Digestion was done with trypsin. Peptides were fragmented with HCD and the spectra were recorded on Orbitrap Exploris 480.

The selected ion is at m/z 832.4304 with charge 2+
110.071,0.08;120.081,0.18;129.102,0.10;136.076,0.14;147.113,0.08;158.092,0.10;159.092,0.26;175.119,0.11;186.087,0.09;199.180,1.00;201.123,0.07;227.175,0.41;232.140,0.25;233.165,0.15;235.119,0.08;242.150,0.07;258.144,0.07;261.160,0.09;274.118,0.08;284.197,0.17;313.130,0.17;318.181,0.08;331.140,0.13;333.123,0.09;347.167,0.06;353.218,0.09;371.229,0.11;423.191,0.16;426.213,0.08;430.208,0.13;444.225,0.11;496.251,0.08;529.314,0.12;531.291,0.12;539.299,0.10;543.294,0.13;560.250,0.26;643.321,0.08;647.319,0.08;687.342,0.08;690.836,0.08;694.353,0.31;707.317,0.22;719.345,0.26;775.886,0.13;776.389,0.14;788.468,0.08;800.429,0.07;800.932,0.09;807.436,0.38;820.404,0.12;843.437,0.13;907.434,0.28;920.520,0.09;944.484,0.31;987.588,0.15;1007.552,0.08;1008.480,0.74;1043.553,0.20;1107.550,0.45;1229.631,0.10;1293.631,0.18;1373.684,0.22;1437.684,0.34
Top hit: IIGSWVTSLFHM(+15.99)EK (confidence 99%)
Mods: oxidation on M12
Molecular formula: C77H118N18O21S
Precursor error: +1.4 ppm
Intensity explained: 76%
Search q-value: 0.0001
Order not fixed by the main ion series: M12-E13
Peaks accounted for:
m/z 110.07: Imm-H
m/z 120.08: Imm-F
m/z 129.10: y1-18
m/z 147.11: y1
m/z 159.09: Imm-W
m/z 199.18: a2
m/z 201.12: VT internal
m/z 227.18: b2
m/z 233.17: LF-28 internal
m/z 258.14: y2-18
m/z 261.16: LF internal
m/z 274.12: SW internal
m/z 284.20: b3
m/z 313.13: GSW-18 internal
m/z 331.14: GSW internal
m/z 353.22: b4-18
m/z 371.23: b4
m/z 423.19: y3
m/z 430.21: GSWV internal
m/z 444.23: IGSW internal
m/z 496.25: y4-64
m/z 539.30: b5-18
m/z 560.25: y4
m/z 643.32: y5-64
m/z 647.32: y10^2
m/z 687.34: y12-64^2
m/z 690.84: y11^2
m/z 707.32: y5
m/z 719.35: y12^2
m/z 775.89: y13^2
m/z 776.39: y13^2+i
m/z 800.43: parent-64^2
m/z 800.93: parent-64^2+i
m/z 820.40: y6
m/z 843.44: y7-64
m/z 907.43: y7
m/z 944.48: y8-64
m/z 1008.48: y8
m/z 1043.55: y9-64
m/z 1107.55: y9
m/z 1229.63: y10-64
m/z 1293.63: y10
m/z 1373.68: y12-64
m/z 1437.68: y12